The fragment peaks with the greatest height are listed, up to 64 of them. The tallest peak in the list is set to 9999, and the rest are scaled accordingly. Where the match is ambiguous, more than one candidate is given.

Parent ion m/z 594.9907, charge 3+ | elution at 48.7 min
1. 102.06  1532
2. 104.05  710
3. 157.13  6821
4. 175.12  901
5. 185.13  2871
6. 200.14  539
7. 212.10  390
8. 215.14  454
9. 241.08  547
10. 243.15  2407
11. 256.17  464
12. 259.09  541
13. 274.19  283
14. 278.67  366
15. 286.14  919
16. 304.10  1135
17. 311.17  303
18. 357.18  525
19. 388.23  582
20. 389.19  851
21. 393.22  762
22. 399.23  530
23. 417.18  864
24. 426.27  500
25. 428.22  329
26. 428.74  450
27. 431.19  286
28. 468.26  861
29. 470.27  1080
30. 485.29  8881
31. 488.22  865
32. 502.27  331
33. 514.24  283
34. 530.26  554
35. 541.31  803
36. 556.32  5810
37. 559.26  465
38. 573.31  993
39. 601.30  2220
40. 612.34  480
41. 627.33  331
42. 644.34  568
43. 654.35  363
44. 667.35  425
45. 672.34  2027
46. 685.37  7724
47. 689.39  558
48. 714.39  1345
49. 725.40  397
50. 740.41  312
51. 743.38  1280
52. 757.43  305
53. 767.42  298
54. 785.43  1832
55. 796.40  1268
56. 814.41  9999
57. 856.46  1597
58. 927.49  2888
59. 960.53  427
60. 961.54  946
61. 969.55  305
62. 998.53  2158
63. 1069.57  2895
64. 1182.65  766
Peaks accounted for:
814.41  y(7)
485.29  y(4)
685.37  y(6)
157.13  a(2)
556.32  y(5)
1069.57  y(10)
927.49  y(8)
185.13  b(2)
243.15  y(4)++
601.30  b(6)
998.53  y(9)
785.43  b(8)
856.46  b(9)
102.06  imm. E
714.39  b(7)
796.40  y(7)-H2O
304.10  internal MDG
573.31  a(6)
286.14  internal DGL
175.12  y(1)
488.22  b(5)
417.18  internal IMDG
468.26  y(4)-NH3
1182.65  y(11)
104.05  imm. M
388.23  y(3)
241.08  internal EE-H2O
259.09  internal EE
256.17  internal IAA
667.35  y(6)-H2O
212.10  internal PN
278.67  y(5)++
757.43  a(8)
969.55  b(10)
311.17  internal PNV
767.42  b(8)-H2O
431.19  b(4)
274.19  y(2)
Top hit: AIMDGLIAAIEEAPNVR
Confidence: 99%
Mods: none
Precursor error: +8.8 ppm
Matched intensity: 82%
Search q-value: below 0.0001
Protein: L-aspartate oxidase (nadB, Q72B29)
Residues: 139-155
Order taken from the database: A1-I2, M3-D4

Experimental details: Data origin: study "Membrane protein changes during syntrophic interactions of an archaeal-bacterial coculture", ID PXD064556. Species listed for the study: Nitratidesulfovibrio vulgaris str. Hildenborough and Methanococcus maripaludis S2. Protease used: trypsin. Acquired on Orbitrap Exploris 480 with HCD.